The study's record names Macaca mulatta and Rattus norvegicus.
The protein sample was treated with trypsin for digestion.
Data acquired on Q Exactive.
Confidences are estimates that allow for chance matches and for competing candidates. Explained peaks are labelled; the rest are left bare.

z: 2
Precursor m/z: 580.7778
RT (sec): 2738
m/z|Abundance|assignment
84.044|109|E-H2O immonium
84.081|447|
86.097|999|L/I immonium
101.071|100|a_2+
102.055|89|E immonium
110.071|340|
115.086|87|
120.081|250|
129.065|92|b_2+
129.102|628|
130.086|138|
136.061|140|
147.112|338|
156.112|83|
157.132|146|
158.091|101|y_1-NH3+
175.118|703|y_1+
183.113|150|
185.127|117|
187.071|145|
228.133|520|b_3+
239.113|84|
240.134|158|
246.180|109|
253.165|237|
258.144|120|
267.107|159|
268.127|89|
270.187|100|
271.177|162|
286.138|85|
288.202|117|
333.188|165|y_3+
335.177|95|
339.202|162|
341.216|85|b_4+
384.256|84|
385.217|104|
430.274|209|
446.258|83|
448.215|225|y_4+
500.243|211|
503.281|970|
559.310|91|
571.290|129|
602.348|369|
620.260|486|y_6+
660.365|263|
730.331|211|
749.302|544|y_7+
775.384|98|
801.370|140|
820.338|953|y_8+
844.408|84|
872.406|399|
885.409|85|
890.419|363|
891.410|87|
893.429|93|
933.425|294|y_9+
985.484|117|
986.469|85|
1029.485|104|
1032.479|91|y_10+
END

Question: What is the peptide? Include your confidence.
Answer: AGVLAEGDDASR
Confidence in the match: high, 90%
Another precursor seems to contribute: LRDDTEAAIR/2 at m/z 580.31, with y_2+ = 288.202, b_3+ = 385.217, y_4+ = 430.274, b_4+ = 500.243, y_6+ = 660.365, b_6+ = 730.331, b_7+ = 801.370, b_8+ = 872.406, y_8+ = 890.419, b_9+ = 985.484